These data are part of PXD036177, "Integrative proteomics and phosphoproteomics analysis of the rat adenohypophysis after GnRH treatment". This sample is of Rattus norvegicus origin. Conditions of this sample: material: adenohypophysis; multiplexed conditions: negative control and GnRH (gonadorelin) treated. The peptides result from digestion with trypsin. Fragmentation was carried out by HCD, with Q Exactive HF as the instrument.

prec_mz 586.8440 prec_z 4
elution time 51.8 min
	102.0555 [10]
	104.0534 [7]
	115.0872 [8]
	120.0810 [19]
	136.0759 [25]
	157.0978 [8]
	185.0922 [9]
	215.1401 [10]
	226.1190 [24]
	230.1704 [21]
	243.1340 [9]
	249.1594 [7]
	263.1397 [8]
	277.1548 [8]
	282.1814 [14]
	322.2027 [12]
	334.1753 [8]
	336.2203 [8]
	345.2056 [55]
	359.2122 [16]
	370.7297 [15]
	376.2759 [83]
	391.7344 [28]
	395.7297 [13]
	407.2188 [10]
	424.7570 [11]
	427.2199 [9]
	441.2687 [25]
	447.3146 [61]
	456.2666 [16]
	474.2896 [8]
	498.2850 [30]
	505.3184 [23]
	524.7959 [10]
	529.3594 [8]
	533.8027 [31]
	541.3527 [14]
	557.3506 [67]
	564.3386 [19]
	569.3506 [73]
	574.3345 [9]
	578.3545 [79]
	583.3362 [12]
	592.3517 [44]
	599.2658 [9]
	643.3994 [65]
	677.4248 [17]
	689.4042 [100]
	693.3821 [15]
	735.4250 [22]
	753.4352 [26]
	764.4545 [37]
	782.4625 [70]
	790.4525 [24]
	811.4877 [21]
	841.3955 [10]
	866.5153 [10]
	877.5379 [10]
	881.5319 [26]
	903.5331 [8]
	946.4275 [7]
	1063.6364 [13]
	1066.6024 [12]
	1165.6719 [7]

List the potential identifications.
[+229.1629]-EPLPSLEAVYLITPSEK[+229.1629] (prob. 99%)

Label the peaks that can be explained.
689.4042 y4; 376.2759 y1; 569.3506 b3; 345.2056 y4^2; 592.3517 y3; 753.4352 b5; 136.0759 immonium Y; 790.4525 y5; 505.3184 y2; 735.4250 b5-H2O; 230.1704 whole tag; 359.2122 b1; 456.2666 b2; 541.3527 a3; 395.7297 y5^2; 1066.6024 b8; 102.0555 immonium E; 866.5153 b6; 427.2199 internal PSLE; 903.5331 y6; 334.1753 internal AVY; 1165.6719 b9

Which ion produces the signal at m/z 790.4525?
At m/z 790.4525: y5, corresponding to the last 5 residues (TPSEK), charge 1+.